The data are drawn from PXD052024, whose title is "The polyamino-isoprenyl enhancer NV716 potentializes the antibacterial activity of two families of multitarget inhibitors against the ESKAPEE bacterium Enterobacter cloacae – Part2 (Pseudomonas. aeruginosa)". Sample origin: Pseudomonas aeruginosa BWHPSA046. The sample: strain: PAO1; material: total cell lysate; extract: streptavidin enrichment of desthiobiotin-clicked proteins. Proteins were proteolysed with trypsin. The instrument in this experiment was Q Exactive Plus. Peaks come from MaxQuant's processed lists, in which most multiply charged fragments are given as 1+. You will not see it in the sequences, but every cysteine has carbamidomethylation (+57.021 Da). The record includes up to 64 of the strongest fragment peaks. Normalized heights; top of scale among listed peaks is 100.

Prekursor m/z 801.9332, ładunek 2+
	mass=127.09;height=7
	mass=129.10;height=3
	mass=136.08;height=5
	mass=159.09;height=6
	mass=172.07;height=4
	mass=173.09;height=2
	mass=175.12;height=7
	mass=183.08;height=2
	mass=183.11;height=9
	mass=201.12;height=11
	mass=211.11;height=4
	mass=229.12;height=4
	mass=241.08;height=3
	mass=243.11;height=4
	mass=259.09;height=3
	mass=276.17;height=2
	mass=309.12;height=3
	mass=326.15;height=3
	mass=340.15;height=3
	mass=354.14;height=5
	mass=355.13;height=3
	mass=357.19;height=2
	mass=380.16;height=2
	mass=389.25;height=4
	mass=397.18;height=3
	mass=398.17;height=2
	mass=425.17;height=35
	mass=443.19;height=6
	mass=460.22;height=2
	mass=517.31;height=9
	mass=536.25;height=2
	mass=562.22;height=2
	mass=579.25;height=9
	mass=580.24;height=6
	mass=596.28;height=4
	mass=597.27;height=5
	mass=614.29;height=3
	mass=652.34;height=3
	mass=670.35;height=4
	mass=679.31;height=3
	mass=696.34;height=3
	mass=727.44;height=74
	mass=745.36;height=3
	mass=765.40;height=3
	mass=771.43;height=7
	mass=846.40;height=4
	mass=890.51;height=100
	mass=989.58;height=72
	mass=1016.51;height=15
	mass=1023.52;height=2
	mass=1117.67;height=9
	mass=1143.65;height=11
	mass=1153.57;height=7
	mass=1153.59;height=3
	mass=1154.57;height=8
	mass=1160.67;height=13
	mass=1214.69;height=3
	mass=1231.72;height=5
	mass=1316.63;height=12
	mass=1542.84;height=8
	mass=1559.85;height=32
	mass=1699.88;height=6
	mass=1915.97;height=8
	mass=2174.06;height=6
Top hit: EAGNAK[Carbamyl]VYPIGALTR - fairly confident
Modified residues: carbamylation on K6 | Calculated mass: 1601.8526 Da | Explained intensity: 63% | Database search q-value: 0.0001 | From protein: Dihydroorotase-like protein (pyrC', Q51551) | Position in protein: 115-129 | Measured neutral mass: 1601.852 Da | Order taken from the database: E1-N4, P9-I10, G11-A12
Identified fragments:
	mass=127.09;height=7 [?]
	mass=129.10;height=3 [?]
	mass=136.08;height=5 [immonium Y]
	mass=159.09;height=6 [?]
	mass=172.07;height=4 [int GN]
	mass=173.09;height=2 [a2]
	mass=175.12;height=7 [y1]
	mass=183.08;height=2 [b2-H2O]
	mass=183.11;height=9 [?]
	mass=201.12;height=11 [?]
	mass=211.11;height=4 [?]
	mass=229.12;height=4 [?]
	mass=241.08;height=3 [?]
	mass=243.11;height=4 [int AGN]
	mass=259.09;height=3 [?]
	mass=276.17;height=2 [y2]
	mass=309.12;height=3 [?]
	mass=326.15;height=3 [?]
	mass=340.15;height=3 [?]
	mass=354.14;height=5 [b4-H2O]
	mass=355.13;height=3 [b4-NH3]
	mass=357.19;height=2 [b7^2+]
	mass=380.16;height=2 [?]
	mass=389.25;height=4 [y3]
	mass=397.18;height=3 [?]
	mass=398.17;height=2 [?]
	mass=425.17;height=35 [b5-H2O]
	mass=443.19;height=6 [b5]
	mass=460.22;height=2 [?]
	mass=517.31;height=9 [y5]
	mass=536.25;height=2 [?]
	mass=562.22;height=2 [?]
	mass=579.25;height=9 [?]
	mass=580.24;height=6 [?]
	mass=596.28;height=4 [b6-H2O]
	mass=597.27;height=5 [b6-NH3]
	mass=614.29;height=3 [b6]
	mass=652.34;height=3 [?]
	mass=670.35;height=4 [?]
	mass=679.31;height=3 [?]
	mass=696.34;height=3 [?]
	mass=727.44;height=74 [y7]
	mass=745.36;height=3 [?]
	mass=765.40;height=3 [?]
	mass=771.43;height=7 [?]
	mass=846.40;height=4 [?]
	mass=890.51;height=100 [y8]
	mass=989.58;height=72 [y9]
	mass=1016.51;height=15 [?]
	mass=1023.52;height=2 [?]
	mass=1117.67;height=9 [?]
	mass=1143.65;height=11 [y10-NH3]
	mass=1153.57;height=7 [?]
	mass=1153.59;height=3 [?]
	mass=1154.57;height=8 [?]
	mass=1160.67;height=13 [y10]
	mass=1214.69;height=3 [y11-NH3]
	mass=1231.72;height=5 [y11]
	mass=1316.63;height=12 [?]
	mass=1542.84;height=8 [?]
	mass=1559.85;height=32 [?]
	mass=1699.88;height=6 [?]
	mass=1915.97;height=8 [?]
	mass=2174.06;height=6 [?]